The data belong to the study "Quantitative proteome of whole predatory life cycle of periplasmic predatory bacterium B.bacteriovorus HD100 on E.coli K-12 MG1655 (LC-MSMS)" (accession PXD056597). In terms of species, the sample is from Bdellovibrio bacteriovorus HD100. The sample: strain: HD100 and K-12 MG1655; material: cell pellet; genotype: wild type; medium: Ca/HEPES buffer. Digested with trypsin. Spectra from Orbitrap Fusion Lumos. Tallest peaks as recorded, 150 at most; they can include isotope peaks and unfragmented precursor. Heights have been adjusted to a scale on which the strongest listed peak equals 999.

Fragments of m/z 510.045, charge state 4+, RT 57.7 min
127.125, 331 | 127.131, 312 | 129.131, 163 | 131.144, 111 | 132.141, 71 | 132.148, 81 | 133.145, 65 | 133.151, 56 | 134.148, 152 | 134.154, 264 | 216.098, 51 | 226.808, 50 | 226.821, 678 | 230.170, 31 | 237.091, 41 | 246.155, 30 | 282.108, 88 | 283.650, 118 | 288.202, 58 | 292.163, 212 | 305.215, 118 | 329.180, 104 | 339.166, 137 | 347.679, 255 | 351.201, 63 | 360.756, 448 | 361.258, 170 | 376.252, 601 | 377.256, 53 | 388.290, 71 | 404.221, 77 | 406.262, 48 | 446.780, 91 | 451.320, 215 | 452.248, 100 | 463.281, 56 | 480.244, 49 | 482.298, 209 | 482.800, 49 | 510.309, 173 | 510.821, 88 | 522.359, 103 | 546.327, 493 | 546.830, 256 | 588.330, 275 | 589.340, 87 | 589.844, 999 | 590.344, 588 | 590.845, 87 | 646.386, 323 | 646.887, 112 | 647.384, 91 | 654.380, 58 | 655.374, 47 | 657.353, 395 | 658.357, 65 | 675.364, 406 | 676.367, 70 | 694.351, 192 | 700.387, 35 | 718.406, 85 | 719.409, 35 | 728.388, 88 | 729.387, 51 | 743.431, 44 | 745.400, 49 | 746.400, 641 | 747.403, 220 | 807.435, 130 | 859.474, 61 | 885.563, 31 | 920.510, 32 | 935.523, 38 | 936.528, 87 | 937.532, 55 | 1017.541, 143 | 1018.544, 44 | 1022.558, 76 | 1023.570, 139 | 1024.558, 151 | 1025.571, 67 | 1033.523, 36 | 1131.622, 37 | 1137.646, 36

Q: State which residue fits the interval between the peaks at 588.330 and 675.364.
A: The gap is 87.034, which matches serine (S), residue mass 87.032.

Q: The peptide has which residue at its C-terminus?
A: Lysine [K].

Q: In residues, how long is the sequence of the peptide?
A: A total of 15 residues.

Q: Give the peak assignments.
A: 127.125 is reporter, 127.131 is reporter, 129.131 is reporter, 131.144 is reporter, 132.141 is reporter, 132.148 is reporter, 133.145 is reporter, 133.151 is reporter, 134.148 is reporter, 134.154 is reporter, 216.098 is internal SGA, 305.215 is cleaved tag, 329.180 is internal ALSG, 360.756 is y3(2+), 361.258 is y3(2+) isotope, 376.252 is b1, 377.256 is b1 isotope, 446.780 is y5(2+), 451.320 is y1, 482.298 is y6(2+), 482.800 is y6(2+) isotope, 546.327 is y8(2+), 546.830 is y8(2+) isotope, 588.330 is b3, 589.844 is y9(2+), 590.344 is y9(2+) isotope, 590.845 is y9(2+) 2nd isotope, 646.386 is y10(2+), 646.887 is y10(2+) isotope, 647.384 is y10(2+) 2nd isotope, 657.353 is b4-H2O, 658.357 is b4-H2O isotope, 675.364 is b4, 676.367 is b4 isotope, 718.406 is a5, 719.409 is a5 isotope, 728.388 is b5-H2O, 729.387 is b5-H2O isotope, 746.400 is b5, 747.403 is b5 isotope

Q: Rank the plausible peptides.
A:
  [TMTpro]-APDSALSGAAGDLRK[TMTpro]	secure, 99%

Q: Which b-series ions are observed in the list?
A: b1, b3, b4 and b5.

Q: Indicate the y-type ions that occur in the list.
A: y1, y3, y5, y6, y8, y9 and y10.

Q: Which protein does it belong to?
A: Outer membrane protein A (ompA, Q6MQT0), residues 41 to 55.

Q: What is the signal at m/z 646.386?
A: Ion: y10(2+). m/z: 646.386. Corresponds to the last 10 residues (LSGAAGDLRK), charge 2+.